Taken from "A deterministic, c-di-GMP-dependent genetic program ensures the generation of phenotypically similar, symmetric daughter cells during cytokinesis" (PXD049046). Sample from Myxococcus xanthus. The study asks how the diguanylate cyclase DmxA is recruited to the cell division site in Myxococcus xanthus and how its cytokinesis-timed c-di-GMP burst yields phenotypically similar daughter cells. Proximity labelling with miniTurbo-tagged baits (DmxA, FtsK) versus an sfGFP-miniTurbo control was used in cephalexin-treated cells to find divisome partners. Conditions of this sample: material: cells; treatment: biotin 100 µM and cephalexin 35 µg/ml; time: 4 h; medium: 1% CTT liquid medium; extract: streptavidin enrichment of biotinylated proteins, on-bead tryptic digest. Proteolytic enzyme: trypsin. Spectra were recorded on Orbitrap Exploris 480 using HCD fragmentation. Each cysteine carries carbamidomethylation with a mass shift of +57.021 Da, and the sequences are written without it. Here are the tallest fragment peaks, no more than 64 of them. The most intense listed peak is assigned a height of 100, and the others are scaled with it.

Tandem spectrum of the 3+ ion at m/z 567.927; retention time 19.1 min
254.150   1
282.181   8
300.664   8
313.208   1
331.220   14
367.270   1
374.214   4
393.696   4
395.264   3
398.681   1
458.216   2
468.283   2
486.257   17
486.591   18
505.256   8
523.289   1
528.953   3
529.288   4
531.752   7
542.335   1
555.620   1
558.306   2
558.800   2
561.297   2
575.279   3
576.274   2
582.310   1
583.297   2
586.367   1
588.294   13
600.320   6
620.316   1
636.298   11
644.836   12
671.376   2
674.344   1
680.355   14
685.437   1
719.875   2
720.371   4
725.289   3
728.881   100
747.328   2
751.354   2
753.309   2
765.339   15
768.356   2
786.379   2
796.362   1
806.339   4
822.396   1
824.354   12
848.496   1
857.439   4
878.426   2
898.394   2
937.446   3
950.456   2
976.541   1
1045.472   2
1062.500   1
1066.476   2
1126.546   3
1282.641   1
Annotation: 374.21 y3 +QAR, 505.26 y4 +M, 636.30 y5 +M, 765.34 y6 +E, 878.43 y7 +I, 753.31 b7, 824.35 b8 +A, 937.45 b9 +I, 1066.48 b10 +E, 747.33 y6-H2O, 806.34 b8-H2O, 796.36 a8
Interpretation: VGNHDETAIEMMQAR
Confidence: strong, 90%
Modified residues: none | Theoretical neutral mass: 1700.7610 Da | Explained intensity: 19% | Bonds covered: 6 of 14 | Protein: Lipoprotein (MXAN_7333, Q1CVX7) | Protein's organism: Myxococcus xanthus | Observed mass: 1700.759 Da